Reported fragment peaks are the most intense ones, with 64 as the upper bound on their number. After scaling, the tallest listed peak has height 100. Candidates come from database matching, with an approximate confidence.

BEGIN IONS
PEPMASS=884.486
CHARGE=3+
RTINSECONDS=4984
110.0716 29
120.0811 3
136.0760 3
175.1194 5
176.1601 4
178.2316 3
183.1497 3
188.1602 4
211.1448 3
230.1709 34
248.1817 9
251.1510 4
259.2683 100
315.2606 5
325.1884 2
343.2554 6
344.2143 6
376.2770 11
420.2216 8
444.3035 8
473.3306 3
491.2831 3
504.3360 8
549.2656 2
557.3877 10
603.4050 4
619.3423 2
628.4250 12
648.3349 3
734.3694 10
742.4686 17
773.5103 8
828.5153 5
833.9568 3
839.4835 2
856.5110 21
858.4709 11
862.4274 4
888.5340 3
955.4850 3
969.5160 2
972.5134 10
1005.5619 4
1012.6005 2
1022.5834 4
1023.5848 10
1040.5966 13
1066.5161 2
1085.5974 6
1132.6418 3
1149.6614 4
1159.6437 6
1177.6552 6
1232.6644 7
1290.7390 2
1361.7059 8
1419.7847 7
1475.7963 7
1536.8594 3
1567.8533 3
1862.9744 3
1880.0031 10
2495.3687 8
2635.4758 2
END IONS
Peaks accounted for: y1 (175.1194); y4 (420.2216); y5 (549.2656); y6 (648.3349); y8 (858.4709); y9 (972.5134); y10 (1085.5974); y11 (1232.6644); y12 (1361.7059); b1 (343.2554); b2 (444.3035); b3 (557.3877); b4 (628.4250); b5 (742.4686); b6 (856.5110); b8 (1040.5966); b9 (1177.6552); b10 (1290.7390); b11 (1419.7847); b6-NH3 (839.4835); b8-H2O (1022.5834); b9-H2O (1159.6437); a1 (315.2606); a6 (828.5153); a8 (1012.6005); a9 (1149.6614); int PI-CO (183.1497); int PI (211.1448); int HL (251.1510); int INP (325.1884); H immonium (110.0716); F immonium (120.0811); tag ion (230.1709)
Sequence: (+229.16)-ITLANNPSHLEFINPIVEGSTR (confidence 0.99)
PTMs: a TMT 6/10/11-plex tag on the N-terminus
Molecular formula: C115[13C]4H192N31[15N]O36
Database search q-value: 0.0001
Organism: Bacillus subtilis
Precursor neutral mass: 2650.436 Da
Residues the ladder does not order: P7-S8, P15-I16, G19-T21
Further peaks fit a co-eluting peptide: (+229.16)-NFQDQFGLK(+229.16)EVDGLVGAK(+229.16)/3 at m/z 884.83, with y1 (376.2770); b2 (491.2831); y3 (504.3360); y4 (603.4050); b3 (619.3423); b4 (734.3694); y6 (773.5103); b5 (862.4274); y7 (888.5340); b7 (1066.5161); b9 (1536.8594); b12 (1880.0031)

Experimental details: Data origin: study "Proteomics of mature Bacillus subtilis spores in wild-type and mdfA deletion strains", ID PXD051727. Source organism: Bacillus subtilis PY79. Experimental condition: strain: PY79; material: mature spores; extract: high pH reversed-phase peptide fraction; fraction: 5. Proteolysis was carried out with trypsin. The peptides were measured on Orbitrap Fusion.